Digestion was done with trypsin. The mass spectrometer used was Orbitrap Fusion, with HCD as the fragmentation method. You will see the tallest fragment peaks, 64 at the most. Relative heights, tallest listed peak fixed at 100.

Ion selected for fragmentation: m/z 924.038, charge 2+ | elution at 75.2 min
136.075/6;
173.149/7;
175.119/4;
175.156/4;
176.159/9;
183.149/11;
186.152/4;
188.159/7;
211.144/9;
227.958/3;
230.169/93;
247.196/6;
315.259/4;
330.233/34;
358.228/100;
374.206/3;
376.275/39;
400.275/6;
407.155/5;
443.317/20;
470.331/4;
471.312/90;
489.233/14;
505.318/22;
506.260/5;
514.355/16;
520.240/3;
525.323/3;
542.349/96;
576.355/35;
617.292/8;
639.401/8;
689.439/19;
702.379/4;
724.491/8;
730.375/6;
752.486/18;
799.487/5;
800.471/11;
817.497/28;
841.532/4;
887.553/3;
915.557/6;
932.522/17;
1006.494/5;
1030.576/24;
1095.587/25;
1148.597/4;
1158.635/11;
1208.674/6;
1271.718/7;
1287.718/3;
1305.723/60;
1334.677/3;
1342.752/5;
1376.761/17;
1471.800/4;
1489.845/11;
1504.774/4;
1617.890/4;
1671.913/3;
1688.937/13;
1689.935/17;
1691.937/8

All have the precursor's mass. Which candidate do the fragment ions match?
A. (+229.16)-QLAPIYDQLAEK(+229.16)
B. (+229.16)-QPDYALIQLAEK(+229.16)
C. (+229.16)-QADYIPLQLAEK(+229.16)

The answer is (+229.16)-QLAPIYDQLAEK(+229.16), option A.

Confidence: almost certain, 99%
What each peak is: 376.275 (y1+), 505.318 (y2+), 576.355 (y3+), 689.439 (y4+), 817.497 (y5+), 932.522 (y6+), 1095.587 (y7+), 1208.674 (y8+), 1305.723 (y9+), 1376.761 (y10+), 1489.845 (y11+), 358.228 (b1+), 471.312 (b2+), 542.349 (b3+), 639.401 (b4+), 752.486 (b5+), 915.557 (b6+), 1030.576 (b7+), 1158.635 (b8+), 1271.718 (b9+), 1342.752 (b10+), 1471.800 (b11+), 799.487 (y5-H2O+), 800.471 (y5-NH3+), 1287.718 (y9-H2O+), 525.323 (b3-NH3+), 330.233 (a1+), 443.317 (a2+), 514.355 (a3+), 724.491 (a5+), 887.553 (a6+), 183.149 (PI-CO internal), 211.144 (PI internal), 374.206 (PIY internal), 407.155 (YDQ internal), 489.233 (PIYD internal), 520.240 (IYDQ internal), 617.292 (PIYDQ internal), 730.375 (PIYDQL internal), 136.075 (immonium Y), 230.169 (intact tag)